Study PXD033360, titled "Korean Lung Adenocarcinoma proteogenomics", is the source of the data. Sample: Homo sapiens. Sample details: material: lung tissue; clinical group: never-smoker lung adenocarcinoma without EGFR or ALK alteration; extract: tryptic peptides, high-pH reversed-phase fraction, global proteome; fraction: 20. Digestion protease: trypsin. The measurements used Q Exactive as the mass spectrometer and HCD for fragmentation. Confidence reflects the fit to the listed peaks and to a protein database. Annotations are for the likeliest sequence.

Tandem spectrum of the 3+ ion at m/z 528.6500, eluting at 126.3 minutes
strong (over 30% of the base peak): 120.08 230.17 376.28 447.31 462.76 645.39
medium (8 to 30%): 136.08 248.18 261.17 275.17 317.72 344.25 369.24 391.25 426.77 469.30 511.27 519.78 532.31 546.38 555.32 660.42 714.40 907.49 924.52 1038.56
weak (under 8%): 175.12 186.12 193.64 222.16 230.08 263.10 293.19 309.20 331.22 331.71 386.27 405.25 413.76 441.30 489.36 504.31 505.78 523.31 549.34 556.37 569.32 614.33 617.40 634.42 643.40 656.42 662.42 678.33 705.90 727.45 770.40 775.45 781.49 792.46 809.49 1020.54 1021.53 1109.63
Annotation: 120.08 is Imm-F; 136.08 is Imm-Y; 193.64 is b_1(2+); 230.08 is int. DN; 230.17 is whole tag; 263.10 is int. FD; 275.17 is b_2(2+); 331.71 is b_3(2+); 376.28 is y_1; 386.27 is b_1; 405.25 is b_4(2+); 447.31 is y_2; 462.76 is b_5(2+); 511.27 is b_6-NH3(2+); 519.78 is b_6(2+); 532.31 is b_2-NH3; 546.38 is y_3; 549.34 is b_2; 569.32 is b_7(2+); 634.42 is a_3; 643.40 is y_4-NH3; 645.39 is b_3-NH3; 660.42 is y_4; 662.42 is b_3; 775.45 is y_5; 781.49 is a_4; 792.46 is b_4-NH3; 809.49 is b_4; 907.49 is b_5-NH3; 924.52 is b_5; 1020.54 is b_6-H2O; 1021.53 is b_6-NH3; 1038.56 is b_6
ID: (tmt)-RYIFDNVAK(tmt)
Chance of being right: 0.99
Elemental formula: C68[13C]8H120N16[15N]2O18
Calculated monoisotopic mass: 1582.9237 Da
Share of listed intensity explained: 73%
Cleavages seen: 8 of 8
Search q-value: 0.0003
Protein match: Reticulocalbin-1 (RCN1, Q15293)
Species: Homo sapiens